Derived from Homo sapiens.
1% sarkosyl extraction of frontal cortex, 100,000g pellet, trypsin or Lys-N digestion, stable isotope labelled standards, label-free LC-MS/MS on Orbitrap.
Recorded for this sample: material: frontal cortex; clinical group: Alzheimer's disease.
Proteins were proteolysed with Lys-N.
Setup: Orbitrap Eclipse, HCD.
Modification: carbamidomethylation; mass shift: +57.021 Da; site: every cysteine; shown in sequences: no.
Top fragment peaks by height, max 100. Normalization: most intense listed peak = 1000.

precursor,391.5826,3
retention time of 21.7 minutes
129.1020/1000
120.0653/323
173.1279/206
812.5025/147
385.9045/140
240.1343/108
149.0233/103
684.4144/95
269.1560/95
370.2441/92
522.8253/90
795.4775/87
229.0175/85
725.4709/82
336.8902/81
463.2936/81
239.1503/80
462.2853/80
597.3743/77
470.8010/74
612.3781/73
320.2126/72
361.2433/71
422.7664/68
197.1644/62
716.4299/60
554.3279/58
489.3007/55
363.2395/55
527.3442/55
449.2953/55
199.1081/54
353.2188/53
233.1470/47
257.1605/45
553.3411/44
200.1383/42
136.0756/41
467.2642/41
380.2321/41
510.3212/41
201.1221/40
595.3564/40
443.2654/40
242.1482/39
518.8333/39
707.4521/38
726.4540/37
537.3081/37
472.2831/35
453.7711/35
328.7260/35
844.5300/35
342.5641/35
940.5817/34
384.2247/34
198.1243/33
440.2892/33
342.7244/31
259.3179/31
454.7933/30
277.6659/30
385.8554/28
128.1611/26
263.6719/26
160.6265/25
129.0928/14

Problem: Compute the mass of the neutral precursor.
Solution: M = (m/z − 1.00728) × 3 = 1171.726 Da.

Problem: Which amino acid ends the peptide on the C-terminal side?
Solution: Threonine (T).

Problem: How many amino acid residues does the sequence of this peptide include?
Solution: A total of 10 residues.

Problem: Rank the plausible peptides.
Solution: KSIKNIQKIT, secure, 99%

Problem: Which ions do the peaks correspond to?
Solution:
120.0653,y1
198.1243,b2-H2O
199.1081,b2-NH3
233.1470,y2
277.6659,b5-NH3²⁺
342.7244,b6²⁺
361.2433,y3
370.2441,int IQK
385.9045,prec-NH3³⁺
422.7664,y7²⁺
440.2892,b4-NH3
462.2853,b8-NH3²⁺
470.8010,b8²⁺
472.2831,y4-NH3
489.3007,y4
518.8333,b9-NH3²⁺
522.8253,y9²⁺
527.3442,b9²⁺
553.3411,b5-H2O
554.3279,b5-NH3
716.4299,y6
795.4775,b7-NH3
812.5025,b7
844.5300,y7
940.5817,b8

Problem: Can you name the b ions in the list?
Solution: b6, b7, b8 and b9.

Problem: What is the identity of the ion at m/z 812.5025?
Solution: You are looking at b7 at m/z 812.5025, which corresponds to the first 7 residues (KSIKNIQ), charge 1+.

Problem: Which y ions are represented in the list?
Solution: y1, y2, y3, y4, y6, y7 and y9.

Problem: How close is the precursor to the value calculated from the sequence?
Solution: Theoretical m/z = 391.5836, thus error = -2.5 ppm.